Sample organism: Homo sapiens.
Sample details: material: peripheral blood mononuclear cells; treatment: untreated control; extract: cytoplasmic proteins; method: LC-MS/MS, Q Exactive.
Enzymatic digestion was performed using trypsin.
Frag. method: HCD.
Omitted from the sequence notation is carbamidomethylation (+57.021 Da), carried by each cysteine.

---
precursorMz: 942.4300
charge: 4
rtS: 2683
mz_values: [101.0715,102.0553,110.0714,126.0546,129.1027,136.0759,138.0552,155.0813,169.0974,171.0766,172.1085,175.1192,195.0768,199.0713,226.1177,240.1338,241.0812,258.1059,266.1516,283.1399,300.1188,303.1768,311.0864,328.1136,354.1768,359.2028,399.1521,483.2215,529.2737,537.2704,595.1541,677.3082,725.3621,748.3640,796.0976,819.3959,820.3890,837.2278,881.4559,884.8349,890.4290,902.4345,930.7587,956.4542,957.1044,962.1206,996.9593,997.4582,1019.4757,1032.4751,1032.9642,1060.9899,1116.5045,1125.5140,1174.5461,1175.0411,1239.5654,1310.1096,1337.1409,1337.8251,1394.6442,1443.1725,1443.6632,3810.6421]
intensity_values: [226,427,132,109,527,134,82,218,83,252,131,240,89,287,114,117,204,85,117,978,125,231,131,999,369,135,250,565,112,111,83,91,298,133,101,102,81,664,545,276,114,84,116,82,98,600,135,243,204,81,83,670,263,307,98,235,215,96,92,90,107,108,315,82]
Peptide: AQEAPGQAEPPAAAEVQ(+0.98)GAGNENEPREADKSHPEQR (confidence 85%) / anything else (confidence 15%)
Modifications: deamidation on Q17; Calculated monoisotopic mass: 3765.7215 Da; Explained intensity: 52%; Bonds covered: 13 of 35; From protein: Na(+)/H(+) exchange regulatory cofactor NHE-RF1 (NHERF1, O14745); Organism: Homo sapiens; Observed mass: 3765.691 Da
Annotation: immonium Q 101.0715, immonium E 102.0553, immonium H 110.0714, a2 172.1085, y1 175.1192, int(APG) 226.1177, int(PAA) 240.1338, int(Q(+0.98)GA) 258.1059, int(PPA) 266.1516, int(PGQ) 283.1399, y2 303.1768, int(APGQ) 354.1768, int(PGQAE) 483.2215, y4 529.2737, int(PPAAAE) 537.2704, y12 2+ 725.3621, y7 881.4559, y17 2+ 996.9593, y17 2+ isotope 997.4582, y18 2+ 1032.4751, y19 2+ 1060.9899, y20-H2O 2+ 1116.5045, y20 2+ 1125.5140, y21 2+ 1175.0411, y22 2+ 1239.5654, y26 2+ 1394.6442, y27 2+ 1443.1725, y27 2+ isotope 1443.6632